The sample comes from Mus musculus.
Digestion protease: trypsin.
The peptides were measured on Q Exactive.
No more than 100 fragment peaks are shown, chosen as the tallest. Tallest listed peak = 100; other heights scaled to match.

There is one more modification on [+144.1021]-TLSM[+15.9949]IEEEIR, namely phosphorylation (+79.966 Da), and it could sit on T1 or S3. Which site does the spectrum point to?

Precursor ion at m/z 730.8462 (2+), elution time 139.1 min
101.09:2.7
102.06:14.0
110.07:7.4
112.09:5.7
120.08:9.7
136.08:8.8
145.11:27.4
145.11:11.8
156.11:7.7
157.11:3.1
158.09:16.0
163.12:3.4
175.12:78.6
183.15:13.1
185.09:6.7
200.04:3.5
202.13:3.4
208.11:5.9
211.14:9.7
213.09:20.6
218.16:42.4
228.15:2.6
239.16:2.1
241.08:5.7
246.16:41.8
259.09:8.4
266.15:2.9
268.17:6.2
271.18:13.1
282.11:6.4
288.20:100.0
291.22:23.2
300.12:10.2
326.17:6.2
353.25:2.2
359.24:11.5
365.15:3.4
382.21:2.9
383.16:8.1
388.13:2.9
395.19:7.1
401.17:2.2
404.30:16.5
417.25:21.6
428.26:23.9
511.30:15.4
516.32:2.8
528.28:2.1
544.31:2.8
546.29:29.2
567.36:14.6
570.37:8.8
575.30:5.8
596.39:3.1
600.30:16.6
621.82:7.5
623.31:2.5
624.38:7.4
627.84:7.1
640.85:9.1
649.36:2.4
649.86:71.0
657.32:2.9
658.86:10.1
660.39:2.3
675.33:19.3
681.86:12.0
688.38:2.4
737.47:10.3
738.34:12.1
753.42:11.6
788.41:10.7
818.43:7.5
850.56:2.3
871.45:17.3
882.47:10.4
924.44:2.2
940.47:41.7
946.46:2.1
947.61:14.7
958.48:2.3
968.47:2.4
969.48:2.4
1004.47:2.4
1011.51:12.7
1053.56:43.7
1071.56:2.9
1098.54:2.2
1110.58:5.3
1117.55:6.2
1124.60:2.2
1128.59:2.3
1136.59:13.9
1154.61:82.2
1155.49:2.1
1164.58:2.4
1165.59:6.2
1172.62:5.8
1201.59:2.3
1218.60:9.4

The residue carrying it is S3: [+144.1021]-TLS[+79.9663]M[+15.9949]IEEEIR. Take b(1) at 246.16 and b(2) at 359.24: this evidence fits S3 and not T1.

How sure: 0.99
Assignments:
102.06: immonium E
112.09: immonium R-17
145.11: intact tag
157.11: y(1)-18
158.09: y(1)-17
175.12: y(1)
218.16: a(1)
246.16: b(1)
271.18: y(2)-17
288.20: y(2)
359.24: b(2)
388.13: int EEE
417.25: y(3)
428.26: b(3)-98
528.28: y(4)-18
546.29: y(4)
575.30: b(4)-98
657.32: y(5)-18
675.33: y(5)
681.86: p-98^2
688.38: b(5)-98
788.41: y(6)
871.45: y(7)-64
946.46: b(7)-98
1004.47: y(8)-98
1117.55: y(9)-98